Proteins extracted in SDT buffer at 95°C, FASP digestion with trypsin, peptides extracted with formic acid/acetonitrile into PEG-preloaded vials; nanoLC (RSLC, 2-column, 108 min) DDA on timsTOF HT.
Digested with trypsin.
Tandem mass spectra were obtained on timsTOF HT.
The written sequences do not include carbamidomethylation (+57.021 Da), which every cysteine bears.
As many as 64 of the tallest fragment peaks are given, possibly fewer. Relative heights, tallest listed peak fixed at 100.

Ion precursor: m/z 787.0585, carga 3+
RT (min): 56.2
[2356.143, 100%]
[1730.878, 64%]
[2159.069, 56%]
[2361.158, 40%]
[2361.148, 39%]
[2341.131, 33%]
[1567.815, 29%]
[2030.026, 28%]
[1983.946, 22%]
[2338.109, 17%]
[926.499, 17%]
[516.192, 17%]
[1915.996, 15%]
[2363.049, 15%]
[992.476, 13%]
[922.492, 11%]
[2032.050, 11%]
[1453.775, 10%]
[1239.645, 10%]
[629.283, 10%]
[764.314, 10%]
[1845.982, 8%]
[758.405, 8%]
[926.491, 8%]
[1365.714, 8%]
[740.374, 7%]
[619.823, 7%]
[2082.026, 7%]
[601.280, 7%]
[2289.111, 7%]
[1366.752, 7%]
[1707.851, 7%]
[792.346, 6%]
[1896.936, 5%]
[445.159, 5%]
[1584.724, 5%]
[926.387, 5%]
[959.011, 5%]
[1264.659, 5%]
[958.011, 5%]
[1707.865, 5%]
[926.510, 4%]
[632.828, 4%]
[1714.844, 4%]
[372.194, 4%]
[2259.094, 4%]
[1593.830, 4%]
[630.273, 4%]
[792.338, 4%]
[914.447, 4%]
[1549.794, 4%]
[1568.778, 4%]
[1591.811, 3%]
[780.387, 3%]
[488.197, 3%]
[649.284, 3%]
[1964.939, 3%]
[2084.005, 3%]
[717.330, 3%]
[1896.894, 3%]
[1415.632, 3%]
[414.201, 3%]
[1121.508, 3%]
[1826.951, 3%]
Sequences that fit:
1. AEEDALYNSKPTNPAITYAYK | 99%
Modifications: none; Molecular formula: C106H159N25O36; Mass error: +6.7 ppm; Explained intensity: 41%; Precursor neutral mass: 2358.154 Da; Stretches of unproven order: A1-E2, P11-N13, P14-A15, T17-K21
Peak assignments:
445.159 → b4
488.197 → a5
516.192 → b5
601.280 → b11-NH3++
619.823 → y11++
629.283 → b6
717.330 → b13++
758.405 → y6
792.338 → b7
922.492 → y16++
926.499 → y8
958.011 → y17++
1121.508 → b10
1366.752 → y12
1415.632 → b13-H2O
1453.775 → y13
1549.794 → y14-H2O
1567.815 → y14
1584.724 → b15-NH3
1714.844 → b16
1730.878 → y15
1826.951 → y16-NH3
2030.026 → y18
2159.069 → y19